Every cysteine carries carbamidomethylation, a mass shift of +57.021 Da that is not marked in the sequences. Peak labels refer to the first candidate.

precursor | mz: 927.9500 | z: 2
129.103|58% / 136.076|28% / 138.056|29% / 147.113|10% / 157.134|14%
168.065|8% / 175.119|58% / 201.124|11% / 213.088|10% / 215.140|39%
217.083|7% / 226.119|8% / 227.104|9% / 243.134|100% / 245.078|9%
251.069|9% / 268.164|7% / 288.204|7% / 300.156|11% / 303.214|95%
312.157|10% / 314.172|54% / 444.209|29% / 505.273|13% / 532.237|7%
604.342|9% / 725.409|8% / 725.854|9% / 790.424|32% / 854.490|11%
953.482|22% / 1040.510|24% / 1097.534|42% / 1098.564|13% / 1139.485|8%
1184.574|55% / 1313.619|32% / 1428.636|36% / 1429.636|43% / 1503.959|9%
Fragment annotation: immonium Y (136.076); y1 (175.119); a2 (215.140); int(ES) (217.083); b2 (243.134); int(DE) (245.078); int(ALD) (300.156); y2 (303.214); b3 (314.172); y4 (505.273); y5 (604.342); y6 (790.424); y7 (953.482); y8 (1040.510); y9 (1097.534); y10 (1184.574); y11 (1313.619); y12 (1428.636); y12 13C (1429.636)
Possible peptides:
1) LEALDESGSYWVSDKR [99%]
Mods: none
Elemental formula: C81H123N21O29
Mass error: +3.2 ppm
Backbone bonds with an ion: 13 of 15
Protein match: Nitric oxide synthase, inducible (NOS2, P35228)

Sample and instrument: The sample was taken from Homo sapiens. Sample conditions: material: colon mucosa biopsy (sigmoid); clinical group: ulcerative colitis (non-inflamed tissue); method: nanoLC C18, Q Exactive Plus, positive DDA, label-free. Digestion was done with trypsin. The data were collected using HCD fragmentation.